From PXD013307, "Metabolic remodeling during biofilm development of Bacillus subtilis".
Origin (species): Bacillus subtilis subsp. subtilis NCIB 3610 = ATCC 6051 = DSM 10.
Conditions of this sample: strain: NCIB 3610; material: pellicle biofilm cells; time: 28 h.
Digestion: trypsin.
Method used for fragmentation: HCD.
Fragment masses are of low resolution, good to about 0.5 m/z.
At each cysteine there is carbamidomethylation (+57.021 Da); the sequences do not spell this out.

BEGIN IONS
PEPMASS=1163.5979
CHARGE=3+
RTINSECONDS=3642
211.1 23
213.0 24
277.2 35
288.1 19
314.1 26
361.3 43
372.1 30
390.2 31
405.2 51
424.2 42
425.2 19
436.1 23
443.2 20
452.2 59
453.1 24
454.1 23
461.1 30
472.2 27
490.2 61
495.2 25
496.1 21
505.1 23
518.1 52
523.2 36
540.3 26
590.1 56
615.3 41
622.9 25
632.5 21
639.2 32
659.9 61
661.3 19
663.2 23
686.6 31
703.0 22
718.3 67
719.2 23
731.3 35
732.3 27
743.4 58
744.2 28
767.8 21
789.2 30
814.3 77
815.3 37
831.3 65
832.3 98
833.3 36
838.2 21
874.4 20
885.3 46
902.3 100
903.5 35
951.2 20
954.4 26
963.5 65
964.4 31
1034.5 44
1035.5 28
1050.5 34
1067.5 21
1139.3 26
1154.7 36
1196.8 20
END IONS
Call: AEIM(ox)EQIAPSGPIYQAGTLSGNPLAMTAGLETLK
Est. probability: 90%
Close rivals: none
Formula: C152H250N38O51S2 | Matched intensity: 40% | Backbone bonds with an ion: 13 of 33 | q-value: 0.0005 | Taxon: Bacillus subtilis | Order not shown by the fragments: A1-I3, P9-N22, P23-L24, A28-L30, T32-K34
What each peak is:
361.3: y3
490.2: y4
731.3: y7
832.3: y8
963.5: y9
1034.5: y10
622.9: y12++
314.1: b3
461.1: b4
590.1: b5
718.3: b6
831.3: b7
902.3: b8
472.2: y4-H2O
874.4: a8
719.2: b6 isotope
833.3: y8 isotope
903.5: b8 isotope
964.4: y9 isotope
1035.5: y10 isotope